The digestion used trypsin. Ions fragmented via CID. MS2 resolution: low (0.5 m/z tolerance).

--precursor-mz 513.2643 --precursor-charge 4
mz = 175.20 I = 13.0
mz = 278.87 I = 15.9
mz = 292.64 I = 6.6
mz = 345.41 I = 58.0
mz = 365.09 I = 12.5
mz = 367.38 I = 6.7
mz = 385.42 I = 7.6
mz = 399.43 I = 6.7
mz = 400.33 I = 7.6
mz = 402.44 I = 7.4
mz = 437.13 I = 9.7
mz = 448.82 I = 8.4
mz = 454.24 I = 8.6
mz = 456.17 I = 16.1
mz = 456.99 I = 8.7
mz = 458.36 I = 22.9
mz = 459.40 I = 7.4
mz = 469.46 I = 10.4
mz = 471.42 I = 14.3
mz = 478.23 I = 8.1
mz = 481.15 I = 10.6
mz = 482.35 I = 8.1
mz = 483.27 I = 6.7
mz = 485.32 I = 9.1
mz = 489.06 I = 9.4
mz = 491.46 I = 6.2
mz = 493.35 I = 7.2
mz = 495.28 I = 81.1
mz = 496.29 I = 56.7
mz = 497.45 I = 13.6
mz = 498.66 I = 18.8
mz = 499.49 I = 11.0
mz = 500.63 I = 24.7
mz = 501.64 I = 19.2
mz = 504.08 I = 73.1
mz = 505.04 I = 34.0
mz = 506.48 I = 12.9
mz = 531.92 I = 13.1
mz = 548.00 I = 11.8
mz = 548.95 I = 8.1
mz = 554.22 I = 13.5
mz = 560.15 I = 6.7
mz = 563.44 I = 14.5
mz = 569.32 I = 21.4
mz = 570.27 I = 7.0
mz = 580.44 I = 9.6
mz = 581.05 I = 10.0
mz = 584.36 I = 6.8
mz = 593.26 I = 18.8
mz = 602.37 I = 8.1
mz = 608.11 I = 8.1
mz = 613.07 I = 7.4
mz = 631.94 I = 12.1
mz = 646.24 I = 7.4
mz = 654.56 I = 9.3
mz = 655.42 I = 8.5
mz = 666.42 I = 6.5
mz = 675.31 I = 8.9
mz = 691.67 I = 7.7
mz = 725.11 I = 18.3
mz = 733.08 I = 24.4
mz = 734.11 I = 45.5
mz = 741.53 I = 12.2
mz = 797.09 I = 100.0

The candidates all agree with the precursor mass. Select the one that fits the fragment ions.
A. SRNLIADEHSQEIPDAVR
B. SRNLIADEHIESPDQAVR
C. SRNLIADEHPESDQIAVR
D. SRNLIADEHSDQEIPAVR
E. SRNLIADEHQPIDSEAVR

Answer C: SRNLIADEHPESDQIAVR.

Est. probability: 0.99
Interpreted peaks:
m/z 175.20: y1
m/z 345.41: y3
m/z 458.36: y4
m/z 471.42: b4
m/z 584.36: b5
m/z 631.94: b11++ or y11-H2O++
m/z 666.42: b12-H2O++
m/z 733.08: b13++
m/z 734.11: y13++
m/z 797.09: b14++